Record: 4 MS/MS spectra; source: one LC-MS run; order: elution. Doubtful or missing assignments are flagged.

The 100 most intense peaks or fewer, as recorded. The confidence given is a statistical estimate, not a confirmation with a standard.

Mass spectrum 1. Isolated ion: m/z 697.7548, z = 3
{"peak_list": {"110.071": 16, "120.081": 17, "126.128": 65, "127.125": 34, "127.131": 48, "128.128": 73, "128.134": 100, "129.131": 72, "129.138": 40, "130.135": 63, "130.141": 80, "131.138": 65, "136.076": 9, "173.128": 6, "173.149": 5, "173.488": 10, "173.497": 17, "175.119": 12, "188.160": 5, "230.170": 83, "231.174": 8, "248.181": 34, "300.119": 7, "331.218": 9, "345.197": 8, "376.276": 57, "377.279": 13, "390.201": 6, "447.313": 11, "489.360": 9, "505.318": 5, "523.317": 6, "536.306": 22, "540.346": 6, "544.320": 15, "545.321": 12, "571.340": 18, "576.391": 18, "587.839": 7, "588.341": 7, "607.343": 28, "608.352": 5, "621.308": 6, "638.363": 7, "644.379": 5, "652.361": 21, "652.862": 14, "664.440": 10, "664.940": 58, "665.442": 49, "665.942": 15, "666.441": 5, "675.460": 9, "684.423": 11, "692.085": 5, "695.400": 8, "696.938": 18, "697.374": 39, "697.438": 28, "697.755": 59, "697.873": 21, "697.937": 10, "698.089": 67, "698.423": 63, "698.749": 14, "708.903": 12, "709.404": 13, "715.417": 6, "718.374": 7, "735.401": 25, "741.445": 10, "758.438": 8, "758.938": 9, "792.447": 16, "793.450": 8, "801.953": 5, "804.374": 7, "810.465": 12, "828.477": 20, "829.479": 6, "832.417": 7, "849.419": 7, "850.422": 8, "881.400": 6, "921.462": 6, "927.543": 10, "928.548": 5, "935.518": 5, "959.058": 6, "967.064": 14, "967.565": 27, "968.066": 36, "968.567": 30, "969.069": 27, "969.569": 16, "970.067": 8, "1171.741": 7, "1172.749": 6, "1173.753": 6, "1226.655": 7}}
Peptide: [TMT6plex]-K[Lactyl]K[TMT6plex]EEEELVSLK[TMT6plex]
P(correct): 0.65
Peak annotations: 126.128: reporter | 127.125: reporter | 127.131: reporter | 128.128: reporter | 128.134: reporter | 129.131: reporter | 129.138: reporter | 130.135: reporter | 130.141: reporter | 131.138: reporter | 230.170: tag ion | 231.174: tag ion iso1 | 376.276: y1 | 377.279: y1 iso1 | 489.360: y2 | 523.317: b4^2 | 576.391: y3 | 587.839: b5^2 | 588.341: b5^2 iso1 | 652.361: b6^2 | 652.862: b6^2 iso1 | 675.460: y4 | 692.085: precursor-17^3 | 697.755: precursor^3 | 698.089: precursor^3 iso1 | 698.423: precursor^3 iso2 | 708.903: b7^2 | 709.404: b7^2 iso1 | 758.438: b8^2 | 758.938: b8^2 iso1 | 801.953: b9^2

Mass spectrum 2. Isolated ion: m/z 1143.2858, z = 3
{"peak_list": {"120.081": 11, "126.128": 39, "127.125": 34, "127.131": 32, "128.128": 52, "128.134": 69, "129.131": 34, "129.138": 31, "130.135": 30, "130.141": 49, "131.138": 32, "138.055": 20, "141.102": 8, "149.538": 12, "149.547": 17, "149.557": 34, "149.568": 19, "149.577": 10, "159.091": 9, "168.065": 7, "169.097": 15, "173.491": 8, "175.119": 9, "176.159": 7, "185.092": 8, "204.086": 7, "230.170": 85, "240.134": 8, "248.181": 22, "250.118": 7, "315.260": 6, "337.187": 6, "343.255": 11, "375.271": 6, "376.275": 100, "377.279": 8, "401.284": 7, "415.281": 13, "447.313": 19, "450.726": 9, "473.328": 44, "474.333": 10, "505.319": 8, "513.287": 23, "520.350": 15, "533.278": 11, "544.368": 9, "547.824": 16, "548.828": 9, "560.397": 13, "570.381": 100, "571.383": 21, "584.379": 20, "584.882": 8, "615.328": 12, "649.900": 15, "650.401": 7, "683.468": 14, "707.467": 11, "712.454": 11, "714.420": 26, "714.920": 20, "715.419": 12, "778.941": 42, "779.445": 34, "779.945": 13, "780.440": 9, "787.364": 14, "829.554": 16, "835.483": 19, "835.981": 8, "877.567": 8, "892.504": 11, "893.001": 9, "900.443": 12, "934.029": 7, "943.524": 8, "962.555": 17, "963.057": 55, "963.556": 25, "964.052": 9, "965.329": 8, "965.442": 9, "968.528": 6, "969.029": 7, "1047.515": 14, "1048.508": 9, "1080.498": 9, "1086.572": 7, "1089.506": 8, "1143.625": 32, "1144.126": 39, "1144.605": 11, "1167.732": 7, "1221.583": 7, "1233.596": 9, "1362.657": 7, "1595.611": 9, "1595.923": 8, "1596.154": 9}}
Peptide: [TMT6plex]-EK[TMT6plex]IPLQMEELN[Deamidated]TSVYSNDGLFIAK[TMT6plex]
P(correct): 0.40
Also possible: [TMT6plex]-EK[TMT6plex]IPLQMEELNTSVYSN[Deamidated]DGLFIAK[TMT6plex] (prob. 0.35); [TMT6plex]-EK[TMT6plex]IPLQMEELNTSVYSNDGLFIAK[TMT6plex] with an M+1 precursor (prob. 0.10)
Peak annotations, taking the likeliest candidate: 120.081: immonium F | 126.128: reporter | 127.125: reporter | 127.131: reporter | 128.128: reporter | 128.134: reporter | 129.131: reporter | 129.138: reporter | 130.135: reporter | 130.141: reporter | 131.138: reporter | 230.170: tag ion | 376.275: y1 | 377.279: y1 iso1 | 415.281: b3^2 | 447.313: y2 | 520.350: b5^2 | 560.397: y3 | 584.379: b6^2 | 584.882: b6^2 iso1 | 649.900: b7^2 | 650.401: b7^2 iso1 | 707.467: y4 | 714.420: b8^2 | 714.920: b8^2 iso1 | 715.419: b8^2 iso2 | 778.941: b9^2 | 779.445: b9^2 iso1 | 779.945: b9^2 iso2 | 780.440: b9^2 iso3 | 829.554: b3 | 835.483: b10^2 | 835.981: b10^2 iso1 | 877.567: y6 | 943.524: b12^2

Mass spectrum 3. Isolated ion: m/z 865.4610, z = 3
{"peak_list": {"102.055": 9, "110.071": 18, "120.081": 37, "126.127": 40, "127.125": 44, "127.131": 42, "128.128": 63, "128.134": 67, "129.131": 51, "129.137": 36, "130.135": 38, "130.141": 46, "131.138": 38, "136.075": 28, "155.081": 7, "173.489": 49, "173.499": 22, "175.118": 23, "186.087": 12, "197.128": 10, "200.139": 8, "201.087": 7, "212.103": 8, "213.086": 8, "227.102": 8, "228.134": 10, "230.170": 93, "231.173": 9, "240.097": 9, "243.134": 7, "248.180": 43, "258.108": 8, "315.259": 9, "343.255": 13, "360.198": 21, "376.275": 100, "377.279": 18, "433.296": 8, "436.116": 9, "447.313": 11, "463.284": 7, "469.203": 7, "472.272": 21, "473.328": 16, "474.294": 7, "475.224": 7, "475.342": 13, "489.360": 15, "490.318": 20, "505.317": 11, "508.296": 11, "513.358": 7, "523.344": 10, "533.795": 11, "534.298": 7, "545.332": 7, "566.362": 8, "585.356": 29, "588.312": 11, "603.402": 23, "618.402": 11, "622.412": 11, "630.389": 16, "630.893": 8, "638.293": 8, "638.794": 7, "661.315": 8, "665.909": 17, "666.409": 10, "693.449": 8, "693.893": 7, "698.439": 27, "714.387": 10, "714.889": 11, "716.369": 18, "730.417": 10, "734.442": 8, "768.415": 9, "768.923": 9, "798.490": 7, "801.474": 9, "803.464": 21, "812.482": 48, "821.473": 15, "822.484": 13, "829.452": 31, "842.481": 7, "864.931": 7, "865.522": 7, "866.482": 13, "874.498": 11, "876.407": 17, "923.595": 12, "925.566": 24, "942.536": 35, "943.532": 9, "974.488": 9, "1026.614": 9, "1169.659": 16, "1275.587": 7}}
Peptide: [TMT6plex]-DQGMTNINDGLLTGISMLNK[TMT6plex] with an M+1 precursor
P(correct): 0.90
Peak annotations: 126.127: reporter | 127.125: reporter | 127.131: reporter | 128.128: reporter | 128.134: reporter | 129.131: reporter | 129.137: reporter | 130.135: reporter | 130.141: reporter | 131.138: reporter | 230.170: tag ion | 231.173: tag ion iso1 | 376.275: y1 | 377.279: y1 iso1 | 490.318: y2 | 603.402: y3 | 661.315: b4 | 734.442: y4 | 803.464: y5-18 | 821.473: y5 | 876.407: b6 | 1275.587: b10

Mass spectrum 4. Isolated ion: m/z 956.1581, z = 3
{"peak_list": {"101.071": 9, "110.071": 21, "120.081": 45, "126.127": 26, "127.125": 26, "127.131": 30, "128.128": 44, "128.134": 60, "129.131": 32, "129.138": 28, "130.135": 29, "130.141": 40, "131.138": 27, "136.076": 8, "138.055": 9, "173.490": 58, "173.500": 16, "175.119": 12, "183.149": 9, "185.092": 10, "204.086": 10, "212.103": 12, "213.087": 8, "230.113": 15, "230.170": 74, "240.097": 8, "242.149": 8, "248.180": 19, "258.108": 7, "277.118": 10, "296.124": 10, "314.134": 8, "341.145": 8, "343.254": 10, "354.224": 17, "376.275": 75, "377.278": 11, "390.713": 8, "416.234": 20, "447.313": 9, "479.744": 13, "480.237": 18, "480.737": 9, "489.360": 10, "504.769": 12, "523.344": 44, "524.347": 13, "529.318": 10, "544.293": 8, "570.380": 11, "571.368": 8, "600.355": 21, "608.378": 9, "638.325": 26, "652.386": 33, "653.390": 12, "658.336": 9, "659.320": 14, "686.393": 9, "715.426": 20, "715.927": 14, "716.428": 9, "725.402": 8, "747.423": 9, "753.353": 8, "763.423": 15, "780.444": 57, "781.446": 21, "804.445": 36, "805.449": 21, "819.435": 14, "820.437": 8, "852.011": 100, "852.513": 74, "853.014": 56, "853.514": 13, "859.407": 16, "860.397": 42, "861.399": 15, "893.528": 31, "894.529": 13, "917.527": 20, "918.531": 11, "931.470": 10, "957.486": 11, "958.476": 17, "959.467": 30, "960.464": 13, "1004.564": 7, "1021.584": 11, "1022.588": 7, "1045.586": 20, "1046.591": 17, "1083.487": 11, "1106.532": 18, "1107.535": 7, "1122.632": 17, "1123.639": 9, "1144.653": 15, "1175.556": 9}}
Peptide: [TMT6plex]-ELGAFGLQVPSELGGVGLC[Carbamidomethyl]N[Deamidated]TQYAR
P(correct): 0.98
Peak annotations: 101.071: immonium Q | 120.081: immonium F | 126.127: reporter | 127.125: reporter | 127.131: reporter | 128.128: reporter | 128.134: reporter | 129.131: reporter | 129.138: reporter | 130.135: reporter | 130.141: reporter | 131.138: reporter | 136.076: immonium Y | 175.119: y1 | 230.170: tag ion | 529.318: b3 | 600.355: b4 | 638.325: y5 | 747.423: b5 | 753.353: y6 | 804.445: b6 | 805.449: b6 iso1 | 917.527: b7 | 918.531: b7 iso1 | 1045.586: b8 | 1046.591: b8 iso1 | 1083.487: y9 | 1144.653: b9

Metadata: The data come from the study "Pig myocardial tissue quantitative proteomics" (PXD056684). The sample was sourced from Sus scrofa domesticus. Sample details: strain: Large White; material: myocardial tissue. Protease: trypsin. The mass spectrometer used was Orbitrap Fusion, with HCD as the fragmentation method.